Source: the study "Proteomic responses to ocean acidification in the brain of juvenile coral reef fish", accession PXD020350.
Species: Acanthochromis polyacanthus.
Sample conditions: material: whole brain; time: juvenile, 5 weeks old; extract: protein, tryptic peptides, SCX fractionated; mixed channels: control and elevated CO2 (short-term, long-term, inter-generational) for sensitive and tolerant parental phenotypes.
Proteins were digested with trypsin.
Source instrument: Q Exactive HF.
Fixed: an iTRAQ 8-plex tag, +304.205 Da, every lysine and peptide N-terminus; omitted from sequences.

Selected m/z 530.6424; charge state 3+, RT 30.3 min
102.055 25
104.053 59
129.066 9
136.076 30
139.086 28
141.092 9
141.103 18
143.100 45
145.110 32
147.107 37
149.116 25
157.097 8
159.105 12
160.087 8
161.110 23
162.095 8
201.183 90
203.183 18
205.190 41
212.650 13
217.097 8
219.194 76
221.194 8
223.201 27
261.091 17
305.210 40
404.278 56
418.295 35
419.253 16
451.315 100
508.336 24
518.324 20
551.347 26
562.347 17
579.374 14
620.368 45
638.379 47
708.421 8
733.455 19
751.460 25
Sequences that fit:
- VFSIMEQK: 99%
Modified residues: only the fixed ones | Elemental formula: C58[13C]14H120N16[15N]2O19S | Calculated mass: 1588.9108 Da | Mass error: -3.4 ppm | Intensity explained: 41% | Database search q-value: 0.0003 | Residues the ladder does not order: none
Fragment ions:
m/z 102.055: immonium E
m/z 104.053: immonium M
m/z 305.210: intact tag
m/z 404.278: b(1)
m/z 451.315: y(1)
m/z 551.347: b(2)
m/z 562.347: y(2)-NH3
m/z 579.374: y(2)
m/z 620.368: b(3)-H2O
m/z 638.379: b(3)
m/z 708.421: y(3)
m/z 733.455: b(4)-H2O
m/z 751.460: b(4)